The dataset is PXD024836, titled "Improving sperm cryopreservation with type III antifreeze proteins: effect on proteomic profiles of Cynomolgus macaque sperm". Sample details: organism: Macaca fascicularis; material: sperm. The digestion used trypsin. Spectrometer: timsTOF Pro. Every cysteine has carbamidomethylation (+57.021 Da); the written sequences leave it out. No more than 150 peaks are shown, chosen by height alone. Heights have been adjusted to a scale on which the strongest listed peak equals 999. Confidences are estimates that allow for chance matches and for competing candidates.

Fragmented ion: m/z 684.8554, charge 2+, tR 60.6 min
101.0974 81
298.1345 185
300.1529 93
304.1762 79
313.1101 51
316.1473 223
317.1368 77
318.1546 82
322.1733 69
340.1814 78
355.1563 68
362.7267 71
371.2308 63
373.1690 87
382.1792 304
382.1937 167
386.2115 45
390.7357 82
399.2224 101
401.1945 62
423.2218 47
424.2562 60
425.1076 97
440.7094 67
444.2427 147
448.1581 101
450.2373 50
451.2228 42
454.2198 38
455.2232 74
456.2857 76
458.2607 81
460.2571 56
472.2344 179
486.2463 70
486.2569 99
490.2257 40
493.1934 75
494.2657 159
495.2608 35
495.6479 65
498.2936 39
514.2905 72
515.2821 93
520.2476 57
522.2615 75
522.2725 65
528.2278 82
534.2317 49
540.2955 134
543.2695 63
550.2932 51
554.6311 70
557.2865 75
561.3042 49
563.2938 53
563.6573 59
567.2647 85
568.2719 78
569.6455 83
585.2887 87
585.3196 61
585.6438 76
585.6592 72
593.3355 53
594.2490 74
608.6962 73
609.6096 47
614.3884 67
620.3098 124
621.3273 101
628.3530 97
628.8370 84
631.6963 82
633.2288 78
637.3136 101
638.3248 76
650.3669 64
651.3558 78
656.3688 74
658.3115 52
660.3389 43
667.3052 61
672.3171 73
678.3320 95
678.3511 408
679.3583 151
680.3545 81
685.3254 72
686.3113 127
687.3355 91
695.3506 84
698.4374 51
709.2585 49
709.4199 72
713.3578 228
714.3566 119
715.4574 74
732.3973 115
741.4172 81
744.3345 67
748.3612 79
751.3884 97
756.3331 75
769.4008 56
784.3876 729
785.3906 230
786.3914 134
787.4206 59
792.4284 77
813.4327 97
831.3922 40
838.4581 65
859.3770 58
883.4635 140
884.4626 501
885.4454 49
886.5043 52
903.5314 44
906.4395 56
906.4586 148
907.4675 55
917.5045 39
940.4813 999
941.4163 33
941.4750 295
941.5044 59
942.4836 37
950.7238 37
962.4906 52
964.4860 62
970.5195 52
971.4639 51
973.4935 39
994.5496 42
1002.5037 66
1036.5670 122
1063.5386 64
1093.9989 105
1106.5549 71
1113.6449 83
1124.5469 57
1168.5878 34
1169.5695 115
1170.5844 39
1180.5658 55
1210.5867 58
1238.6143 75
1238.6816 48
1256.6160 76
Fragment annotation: 713.36 (y6), 784.39 (y7), 883.46 (y8), 940.48 (y9), 1168.59 (y11), 316.15 (b3), 486.26 (b5), 585.32 (b6), 656.37 (b7), 695.35 (y6-18), 298.13 (b3-18), 458.26 (a5), 300.15 (internal VAE), 373.17 (internal SDLG), 714.36 (y6+i), 785.39 (y7+i), 786.39 (y7+2i)
Putative peptide: ISDLGVAEALHPF
Confidence: 0.70